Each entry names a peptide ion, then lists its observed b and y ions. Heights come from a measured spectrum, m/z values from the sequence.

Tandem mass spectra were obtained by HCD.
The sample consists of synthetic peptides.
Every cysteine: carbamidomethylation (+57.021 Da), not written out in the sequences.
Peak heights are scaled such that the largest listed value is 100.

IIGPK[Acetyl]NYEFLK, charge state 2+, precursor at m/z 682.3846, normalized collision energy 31
569.301 : 100 y9²⁺
1137.594 : 91 y9
540.790 : 72 y8²⁺
813.414 : 32 y6
625.843 : 19 y10²⁺
227.175 : 18 b2
147.113 : 16 y1
983.520 : 16 y7
1080.572 : 15 y8
699.371 : 12 y5
407.265 : 11 y3
260.197 : 9 y2
536.308 : 9 y4
284.197 : 5 b3
492.263 : 3 y7²⁺
1250.678 : 2 y10
1104.572 : 1 b9

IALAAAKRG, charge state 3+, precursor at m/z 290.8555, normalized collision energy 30
573.347 : 100 y6
502.310 : 53 y5
185.128 : 38 b2
431.272 : 27 y4
287.177 : 22 y6²⁺
251.658 : 16 y5²⁺
360.235 : 12 y3
343.719 : 8 y7²⁺
232.140 : 5 y2
216.140 : 4 y4²⁺
379.238 : 2 y8²⁺

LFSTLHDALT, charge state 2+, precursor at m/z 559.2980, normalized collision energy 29
120.066 : 100 y1
857.436 : 86 y8
261.160 : 80 b2
885.446 : 68 b8
998.531 : 27 b9
429.222 : 24 y8²⁺
556.273 : 20 y5
1004.505 : 19 y9
443.227 : 16 b8²⁺
814.409 : 9 b7
348.192 : 8 b3
770.404 : 8 y7
669.357 : 6 y6
407.708 : 5 b7²⁺
699.382 : 4 b6
499.769 : 2 b9²⁺
502.756 : 2 y9²⁺
449.239 : 1 b4
562.324 : 1 b5

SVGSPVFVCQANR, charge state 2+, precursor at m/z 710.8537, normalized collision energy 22
545.777 : 100 y9²⁺
1090.546 : 70 y9
894.425 : 35 y7
331.161 : 34 b4
648.288 : 31 y5
617.803 : 30 y11²⁺
187.108 : 22 b2
747.357 : 22 y6
1234.600 : 20 y11
589.293 : 14 y10²⁺
527.282 : 9 b6
488.258 : 8 y4
244.129 : 7 b3
993.493 : 7 y8
360.199 : 5 y3
674.351 : 5 b7
773.419 : 5 b8
289.162 : 4 y2
175.119 : 2 y1
428.214 : 2 b5
667.338 : 2 y12²⁺
1177.578 : 2 y10
933.450 : 1 b9
1061.508 : 1 b10

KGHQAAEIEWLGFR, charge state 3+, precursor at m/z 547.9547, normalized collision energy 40
379.209 : 100 y3
492.293 : 81 y4
678.372 : 78 y5
175.119 : 50 y1
722.358 : 49 b7
807.415 : 46 y6
361.683 : 26 b7²⁺
297.161 : 20 b6²⁺
593.315 : 19 b6
964.485 : 15 b9
261.643 : 13 b5²⁺
323.183 : 12 b3
522.278 : 12 b5
835.442 : 12 b8
322.187 : 11 y2
451.241 : 11 b4
920.499 : 9 y7
418.225 : 7 b8²⁺
226.124 : 6 b4²⁺
482.746 : 3 b9²⁺
1049.542 : 3 y8
186.124 : 2 b2
246.650 : 1 y4²⁺
660.341 : 1 y11²⁺

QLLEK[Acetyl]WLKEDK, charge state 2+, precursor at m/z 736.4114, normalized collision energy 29
1230.673 : 100 y9
1117.589 : 83 y8
988.546 : 79 y7
147.113 : 70 y1
262.140 : 70 y2
818.441 : 70 y6
519.277 : 68 y4
672.382 : 42 y10²⁺
391.182 : 32 y3
615.840 : 31 y9²⁺
632.361 : 29 y5
242.150 : 27 b2
355.234 : 25 b3
559.298 : 25 y8²⁺

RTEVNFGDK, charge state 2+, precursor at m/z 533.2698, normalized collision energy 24
919.427 : 100 b8
147.113 : 42 y1
600.310 : 38 b5
804.400 : 30 b7
747.378 : 24 b6
319.161 : 22 y3
262.140 : 21 y2
466.230 : 20 y4
486.267 : 16 b4
387.199 : 15 b3
679.341 : 14 y6
909.431 : 10 y8
580.273 : 6 y5

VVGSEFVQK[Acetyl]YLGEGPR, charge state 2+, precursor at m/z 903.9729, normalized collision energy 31
1089.569 : 100 y9
791.405 : 60 y7
1188.637 : 57 y10
961.510 : 54 y8
515.257 : 52 y5
1335.706 : 46 y11
329.193 : 38 y3
628.341 : 32 y6
1608.802 : 28 y14
199.144 : 21 b2
619.309 : 15 b6
1464.748 : 13 y12
256.166 : 8 b3
458.236 : 8 y4
272.172 : 6 y2
472.240 : 6 b5
343.198 : 5 b4
545.288 : 5 y9²⁺
1551.780 : 5 y13
175.119 : 4 y1
718.377 : 4 b7
846.436 : 3 b8
1016.541 : 3 b9
1179.604 : 2 b10

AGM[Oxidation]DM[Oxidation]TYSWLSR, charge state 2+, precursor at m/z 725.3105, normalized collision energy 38
648.346 : 100 y5
912.457 : 87 y7
811.410 : 85 y6
262.151 : 61 y2
375.235 : 45 y3
561.314 : 43 y4
175.119 : 40 y1
276.101 : 18 b3
391.128 : 15 b4
1174.520 : 9 y9
129.066 : 7 b2
1059.493 : 7 y8

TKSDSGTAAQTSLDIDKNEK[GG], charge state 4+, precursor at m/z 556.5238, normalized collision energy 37
748.347 : 100 b8
747.363 : 86 y5
261.156 : 74 y1
975.474 : 70 y7
677.310 : 64 b7
860.447 : 50 y6
632.336 : 48 y4
230.150 : 41 b2
390.198 : 34 y2
576.262 : 33 b6
504.241 : 32 y3
819.384 : 28 b9
682.320 : 20 b14²⁺
432.209 : 17 b4
1088.558 : 15 y8
1175.590 : 15 y9
519.241 : 14 b5
516.262 : 10 y13³⁺
339.159 : 9 b7²⁺
410.196 : 9 b9²⁺

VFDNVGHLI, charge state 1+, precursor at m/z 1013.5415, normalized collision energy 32
769.363 : 100 b7
882.447 : 51 b8
439.266 : 45 y4
382.245 : 41 y3
476.214 : 25 b4
575.282 : 16 b5
538.335 : 11 y5
652.378 : 11 y6
247.144 : 9 b2
632.304 : 9 b6
767.405 : 7 y7
362.171 : 6 b3
245.186 : 3 y2
914.473 : 3 y8

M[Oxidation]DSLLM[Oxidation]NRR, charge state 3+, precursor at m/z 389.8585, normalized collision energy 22
453.253 : 100 y7²⁺
510.766 : 96 y8²⁺
353.195 : 90 y5²⁺
296.653 : 35 y4²⁺
409.737 : 34 y6²⁺
263.070 : 17 b2
223.135 : 5 y3²⁺
175.119 : 3 y1
350.102 : 2 b3